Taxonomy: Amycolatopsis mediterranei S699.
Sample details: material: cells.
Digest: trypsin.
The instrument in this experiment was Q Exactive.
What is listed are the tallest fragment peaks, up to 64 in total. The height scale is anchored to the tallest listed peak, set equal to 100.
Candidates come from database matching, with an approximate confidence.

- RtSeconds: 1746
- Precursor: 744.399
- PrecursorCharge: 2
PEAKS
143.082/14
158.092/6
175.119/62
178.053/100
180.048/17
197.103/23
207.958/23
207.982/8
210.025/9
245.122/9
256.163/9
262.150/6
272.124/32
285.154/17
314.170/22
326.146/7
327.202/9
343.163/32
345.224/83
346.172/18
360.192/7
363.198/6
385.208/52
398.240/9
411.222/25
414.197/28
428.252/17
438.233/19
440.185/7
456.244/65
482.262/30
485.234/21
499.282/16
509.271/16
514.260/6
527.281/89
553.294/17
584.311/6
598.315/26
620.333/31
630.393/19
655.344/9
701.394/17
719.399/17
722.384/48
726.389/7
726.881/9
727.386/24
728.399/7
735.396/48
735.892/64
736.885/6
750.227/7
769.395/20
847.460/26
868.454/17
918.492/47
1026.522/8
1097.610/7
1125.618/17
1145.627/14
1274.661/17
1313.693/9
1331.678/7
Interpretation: GRENIAQVGTVTSR 99%
Chemical formula: C60H106N22O22
Calculated mass: 1486.7852 Da
Cleavages seen: 10 of 13
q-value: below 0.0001
Neutral mass: 1486.783 Da
Order taken from the database: G1-R2, N4-I5, G9-T10
Interpreted peaks: [(735.892, "prec-NH3++"), (175.119, "y1"), (385.208, "b7++"), (735.396, "prec-H2O++"), (918.492, "y9"), (620.333, "y6"), (847.460, "y8"), (197.103, "b2-NH3"), (769.395, "b7"), (346.172, "y3-NH3"), (701.394, "y7-H2O"), (285.154, "int. QVG"), (719.399, "y7"), (868.454, "b8"), (1274.661, "y12"), (1125.618, "b11"), (1145.627, "y11"), (1313.693, "b13"), (245.122, "y2-NH3"), (1026.522, "b10"), (326.146, "b3-NH3"), (440.185, "b4-NH3"), (363.198, "y3"), (262.150, "y2"), (158.092, "y1-NH3")]